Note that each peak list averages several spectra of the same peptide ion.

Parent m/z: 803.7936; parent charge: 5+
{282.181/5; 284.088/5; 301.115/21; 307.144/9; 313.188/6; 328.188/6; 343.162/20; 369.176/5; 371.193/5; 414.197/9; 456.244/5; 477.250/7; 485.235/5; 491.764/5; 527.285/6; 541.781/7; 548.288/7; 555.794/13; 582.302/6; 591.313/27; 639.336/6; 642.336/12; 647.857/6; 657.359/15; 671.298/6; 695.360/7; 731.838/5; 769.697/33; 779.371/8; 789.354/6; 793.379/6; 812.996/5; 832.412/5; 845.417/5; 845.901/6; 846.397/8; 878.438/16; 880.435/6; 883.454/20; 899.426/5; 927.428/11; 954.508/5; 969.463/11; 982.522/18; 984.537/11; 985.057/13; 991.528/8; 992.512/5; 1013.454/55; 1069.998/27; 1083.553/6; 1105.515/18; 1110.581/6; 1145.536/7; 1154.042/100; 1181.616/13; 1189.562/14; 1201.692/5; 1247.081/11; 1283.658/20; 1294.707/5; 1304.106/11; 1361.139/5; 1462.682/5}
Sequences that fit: {"VLDSKNPEVQALLN(deam)DAPALGDYLDEESREHFAGLC(cam)K": "very high"}
Monoisotopic mass: 4013.9317 Da
Explained intensity: 66%
Bond coverage: 22 of 35
Source protein: Histidine--tRNA ligase (hisS, P60906)
Residues whose order the peaks leave open: V1-D3, S4-N6, P7-E8, L13-N14, G20-D21, E25-E29, G33-L34, C35-K36
Matched peaks:
282.18,PAL internal
307.14,y2
313.19,QAL internal
328.19,b3
477.25,y4
491.76,b9 2+
548.29,y5
555.79,b10 2+
582.30,b11-H2O 2+
591.31,b11 2+
647.86,b12 2+
657.36,b6
695.36,y6
731.84,y12 2+
769.70,y20 3+
789.35,y13 2+
793.38,y21 3+
832.41,y7
845.90,y14 2+
846.40,y14 2+ 13C
883.45,b8
927.43,y15 2+
982.52,b9
1013.45,y17 2+
1070.00,y18 2+
1105.52,y19 2+
1110.58,b10
1145.54,y20-NH3 2+
1154.04,y20 2+
1181.62,b11
1189.56,y21 2+
1247.08,y22 2+
1294.71,b12
1361.14,y24 2+
1462.68,y12

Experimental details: The biological material was derived from Escherichia coli. The fragments were produced by HCD.